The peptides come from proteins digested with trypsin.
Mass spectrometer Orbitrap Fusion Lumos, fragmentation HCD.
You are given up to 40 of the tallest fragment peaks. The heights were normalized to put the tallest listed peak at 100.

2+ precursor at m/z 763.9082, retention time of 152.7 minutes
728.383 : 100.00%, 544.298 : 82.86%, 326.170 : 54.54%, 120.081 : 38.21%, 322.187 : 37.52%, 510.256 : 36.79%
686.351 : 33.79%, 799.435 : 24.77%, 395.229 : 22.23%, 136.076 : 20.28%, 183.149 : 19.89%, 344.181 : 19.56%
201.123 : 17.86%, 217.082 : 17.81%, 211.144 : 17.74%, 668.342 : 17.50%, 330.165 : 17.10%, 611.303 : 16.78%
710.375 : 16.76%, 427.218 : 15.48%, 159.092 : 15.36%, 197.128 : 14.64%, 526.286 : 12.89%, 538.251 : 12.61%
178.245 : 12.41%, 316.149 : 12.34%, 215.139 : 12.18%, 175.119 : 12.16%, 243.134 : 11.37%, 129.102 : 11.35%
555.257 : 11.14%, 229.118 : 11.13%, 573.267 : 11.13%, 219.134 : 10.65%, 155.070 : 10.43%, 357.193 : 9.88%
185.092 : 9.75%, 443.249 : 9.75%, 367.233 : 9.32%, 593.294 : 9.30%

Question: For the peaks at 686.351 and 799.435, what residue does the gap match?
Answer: A gap of 113.084 fits leucine or isoleucine (L/I), residue mass 113.084.

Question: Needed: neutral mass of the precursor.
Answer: With 1.00728 as the proton mass, (m/z − 1.00728) × 2 = 1525.802 Da.

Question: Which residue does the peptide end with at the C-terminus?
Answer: Valine, V.

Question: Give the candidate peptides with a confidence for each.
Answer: ITEVWGIPSPIDTV
Conf.: near certain, 99%
Close rivals: nothing close

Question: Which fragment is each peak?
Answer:
* 159.09 = imm W
* 183.15 = int(IP-CO)
* 185.09 = int(PS)
* 197.13 = b2-H2O
* 201.12 = y2-H2O
* 211.14 = int(IP)
* 215.14 = b2
* 217.08 = int(DT)
* 219.13 = y2
* 229.12 = int(EV)
* 316.15 = y3-H2O
* 326.17 = b3-H2O
* 330.17 = int(TEV)
* 344.18 = b3
* 357.19 = int(WGI)
* 395.23 = int(IPSP)
* 427.22 = int(PIDT)
* 443.25 = b4
* 510.26 = int(PSPID)
* 526.29 = y5-H2O
* 544.30 = y5
* 611.30 = int(PSPIDT)
* 668.34 = b6-H2O
* 686.35 = b6
* 710.38 = y7-H2O
* 728.38 = y7
* 799.44 = b7

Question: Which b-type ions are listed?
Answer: b2, b3, b4, b6 and b7.